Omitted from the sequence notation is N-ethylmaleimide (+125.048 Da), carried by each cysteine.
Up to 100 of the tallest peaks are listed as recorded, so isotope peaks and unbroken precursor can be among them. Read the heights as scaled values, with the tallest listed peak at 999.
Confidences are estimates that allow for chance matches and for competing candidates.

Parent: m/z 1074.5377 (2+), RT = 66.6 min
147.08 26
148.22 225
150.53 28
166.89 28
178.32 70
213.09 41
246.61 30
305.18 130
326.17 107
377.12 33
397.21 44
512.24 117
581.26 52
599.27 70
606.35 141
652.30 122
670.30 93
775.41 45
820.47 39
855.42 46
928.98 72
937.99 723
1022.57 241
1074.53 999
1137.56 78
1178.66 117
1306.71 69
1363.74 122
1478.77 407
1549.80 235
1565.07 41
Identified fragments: internal PD at 213.09, y3 at 305.18, internal PDL at 326.17, internal PDLA at 397.21, internal PDLAN[+0.9840] at 512.24, b6-H2O at 581.26, b6 at 599.27, y6 at 606.35, b7-H2O at 652.30, b7 at 670.30, y16++ at 775.41, y8 at 820.47, y19-H2O++ at 928.98, y19++ at 937.99, y10 at 1022.57, p++ at 1074.53, y12 at 1178.66, y13 at 1306.71, y14 at 1363.74, y15 at 1478.77, y16 at 1549.80
Hits:
1. DGTPDLAN[+0.9840]GQGVTTTITTVTGK: fairly high
Modified residues: deamidation on N8
Share of listed intensity explained: 87%
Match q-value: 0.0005
Observed mass: 2147.061 Da

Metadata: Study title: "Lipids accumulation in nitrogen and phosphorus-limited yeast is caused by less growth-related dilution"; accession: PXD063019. The study's record names Yarrowia lipolytica and Rhodotorula toruloides. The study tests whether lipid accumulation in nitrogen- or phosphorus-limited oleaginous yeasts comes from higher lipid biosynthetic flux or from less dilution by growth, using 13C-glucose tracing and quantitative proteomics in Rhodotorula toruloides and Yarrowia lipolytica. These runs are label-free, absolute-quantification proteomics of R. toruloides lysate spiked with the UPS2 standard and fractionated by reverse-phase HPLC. Recorded for this sample: strain: IFO0880; material: cells; method: label-free data-dependent acquisition, Orbitrap Fusion Lumos. The proteins were cleaved with trypsin. Fragmentation was done with HCD.